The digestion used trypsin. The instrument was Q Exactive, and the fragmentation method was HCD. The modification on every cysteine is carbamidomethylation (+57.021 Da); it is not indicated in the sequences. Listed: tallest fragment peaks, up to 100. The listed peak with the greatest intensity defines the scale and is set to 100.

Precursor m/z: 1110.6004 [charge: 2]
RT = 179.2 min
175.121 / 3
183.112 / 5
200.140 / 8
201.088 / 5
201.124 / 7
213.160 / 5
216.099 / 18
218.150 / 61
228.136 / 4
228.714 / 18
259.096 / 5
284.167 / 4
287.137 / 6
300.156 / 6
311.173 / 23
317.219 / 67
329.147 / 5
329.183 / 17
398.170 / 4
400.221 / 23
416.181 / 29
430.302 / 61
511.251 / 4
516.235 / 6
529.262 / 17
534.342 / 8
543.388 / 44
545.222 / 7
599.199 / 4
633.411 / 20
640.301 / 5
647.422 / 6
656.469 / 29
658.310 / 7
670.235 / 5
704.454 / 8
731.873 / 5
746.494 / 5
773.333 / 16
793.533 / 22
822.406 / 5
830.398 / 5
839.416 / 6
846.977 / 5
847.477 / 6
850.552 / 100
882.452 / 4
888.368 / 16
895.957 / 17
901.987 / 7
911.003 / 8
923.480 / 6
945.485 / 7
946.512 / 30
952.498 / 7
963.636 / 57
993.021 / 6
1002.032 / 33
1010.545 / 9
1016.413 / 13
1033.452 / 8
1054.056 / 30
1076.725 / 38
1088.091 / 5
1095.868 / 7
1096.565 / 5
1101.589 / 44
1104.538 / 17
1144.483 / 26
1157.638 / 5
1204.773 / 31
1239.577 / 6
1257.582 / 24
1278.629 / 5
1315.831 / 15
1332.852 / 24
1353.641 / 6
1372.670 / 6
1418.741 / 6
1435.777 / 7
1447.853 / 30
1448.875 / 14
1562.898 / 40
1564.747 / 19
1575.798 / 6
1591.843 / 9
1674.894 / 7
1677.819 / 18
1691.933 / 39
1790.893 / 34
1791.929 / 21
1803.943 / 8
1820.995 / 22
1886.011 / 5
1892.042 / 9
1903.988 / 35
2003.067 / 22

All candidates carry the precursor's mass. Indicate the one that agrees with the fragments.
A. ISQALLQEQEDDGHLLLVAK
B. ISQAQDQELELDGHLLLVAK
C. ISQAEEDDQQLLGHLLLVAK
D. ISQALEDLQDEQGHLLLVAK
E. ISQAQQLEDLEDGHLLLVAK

It's C: ISQAEEDDQQLLGHLLLVAK. The b and y ions that match come to 25 for A, 26 for B, 39 for C, 25 for D and 26 for E.

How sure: near certain, 99%
Fragment annotation:
  183.112 b2-H2O
  200.140 y2-H2O
  201.088 int AE
  201.124 b2
  213.160 int LV
  216.099 int SQ
  218.150 y2
  259.096 int EE
  287.137 int SQA
  311.173 b3-H2O
  317.219 y3
  329.147 int QAE
  329.183 b3
  400.221 b4
  416.181 int SQAE
  430.302 y4
  511.251 b5-H2O
  529.262 b5
  543.388 y5
  640.301 b6-H2O
  656.469 y6
  658.310 b6
  773.333 b7
  793.533 y7
  830.398 b15-H2O++
  839.416 b15++
  850.552 y8
  888.368 b8
  895.957 b16++
  901.987 y16-H2O++
  911.003 y16++
  946.512 y17++
  952.498 b17++
  963.636 y9
  993.021 b18-H2O++
  1002.032 b18++
  1010.545 y18++
  1016.413 b9
  1054.056 y19++
  1076.725 y10
  1101.589 prec-H2O++
  1144.483 b10
  1204.773 y11
  1239.577 b11-H2O
  1257.582 b11
  1315.831 y12-NH3
  1332.852 y12
  1353.641 b12-NH3
  1447.853 y13
  1562.898 y14
  1564.747 b14
  1674.894 y15-NH3
  1677.819 b15
  1691.933 y15
  1790.893 b16
  1803.943 y16-NH3
  1820.995 y16
  1886.011 b17-H2O
  1892.042 y17
  1903.988 b17
  2003.067 b18